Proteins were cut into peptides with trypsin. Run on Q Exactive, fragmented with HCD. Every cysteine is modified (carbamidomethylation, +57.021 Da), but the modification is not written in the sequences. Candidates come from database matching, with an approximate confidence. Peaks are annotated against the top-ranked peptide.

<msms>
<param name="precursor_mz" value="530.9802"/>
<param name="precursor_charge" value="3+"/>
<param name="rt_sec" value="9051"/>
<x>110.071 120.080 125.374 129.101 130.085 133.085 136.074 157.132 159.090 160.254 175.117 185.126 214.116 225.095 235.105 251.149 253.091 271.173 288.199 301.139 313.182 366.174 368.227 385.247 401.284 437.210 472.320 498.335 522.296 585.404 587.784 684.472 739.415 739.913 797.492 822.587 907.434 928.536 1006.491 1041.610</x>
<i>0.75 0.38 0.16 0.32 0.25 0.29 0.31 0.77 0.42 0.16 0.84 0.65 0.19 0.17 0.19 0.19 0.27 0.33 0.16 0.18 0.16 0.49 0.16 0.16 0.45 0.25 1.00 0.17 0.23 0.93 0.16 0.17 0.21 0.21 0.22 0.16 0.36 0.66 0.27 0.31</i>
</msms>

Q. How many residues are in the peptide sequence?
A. It contains 14 residues.

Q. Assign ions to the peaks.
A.
* 175.117 = y1
* 288.199 = y2
* 401.284 = y3
* 472.320 = y4
* 585.404 = y5
* 684.472 = y6
* 928.536 = y8
* 1041.610 = y9
* 739.415 = y13 2+
* 185.126 = b2
* 907.434 = b8
* 271.173 = y2-NH3
* 157.132 = a2
* 225.095 = internal-DH-CO
* 251.149 = internal-HI
* 253.091 = internal-DH
* 366.174 = internal-LDH
* 437.210 = internal-ALDH
* 110.071 = imm. H
* 739.913 = y13 2+ isotope

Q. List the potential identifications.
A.
1. IALDHIDEVIALIR (99%)